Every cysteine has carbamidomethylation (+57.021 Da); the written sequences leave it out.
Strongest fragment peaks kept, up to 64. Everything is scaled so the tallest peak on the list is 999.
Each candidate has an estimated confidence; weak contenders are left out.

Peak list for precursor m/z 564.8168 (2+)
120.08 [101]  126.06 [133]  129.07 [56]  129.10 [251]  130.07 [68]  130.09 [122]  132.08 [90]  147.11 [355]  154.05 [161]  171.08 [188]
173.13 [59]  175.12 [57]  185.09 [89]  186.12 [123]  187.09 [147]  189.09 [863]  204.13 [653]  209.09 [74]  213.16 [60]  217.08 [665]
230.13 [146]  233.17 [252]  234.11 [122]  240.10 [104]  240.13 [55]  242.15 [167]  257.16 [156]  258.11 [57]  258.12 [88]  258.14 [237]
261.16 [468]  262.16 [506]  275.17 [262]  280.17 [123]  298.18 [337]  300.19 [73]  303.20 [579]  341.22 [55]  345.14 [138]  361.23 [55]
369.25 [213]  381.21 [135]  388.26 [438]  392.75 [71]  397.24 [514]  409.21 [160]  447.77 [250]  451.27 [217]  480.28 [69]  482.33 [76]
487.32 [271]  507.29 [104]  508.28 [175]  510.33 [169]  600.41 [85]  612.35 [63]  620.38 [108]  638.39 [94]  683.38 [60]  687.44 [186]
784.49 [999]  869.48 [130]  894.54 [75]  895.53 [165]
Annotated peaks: y1 +K 147.11; y2 +Q 275.17; y3 +I 388.26; y4 +V 487.32; y5 +L 600.41; y6 +S 687.44; y7 +P 784.49; y7++ 392.75; b2 +SE 217.08; b3 +Q 345.14; y1-H2O 129.10; y1-NH3 130.09; y2-H2O 257.16; y2-NH3 258.14; y8-H2O 894.54; y8-NH3 895.53; y8-H2O++ 447.77; a2 189.09; internal PSL-H2O 280.17; internal PSL 298.18; internal SLV 300.19; internal VIQ 341.22; internal PSLV 397.24; internal PSLVI 510.33; internal PSLVIQ 638.39
Rank 1: SEQPSLVIQK
Confidence in the match: 99%
Formula: C49H85N13O17; Monoisotopic mass: 1127.6186 Da; Share of listed intensity explained: 53%; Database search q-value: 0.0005; Neutral mass: 1127.619 Da; Order not shown by the fragments: S1-E2

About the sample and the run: The sample was digested using trypsin. Measured on Q Exactive.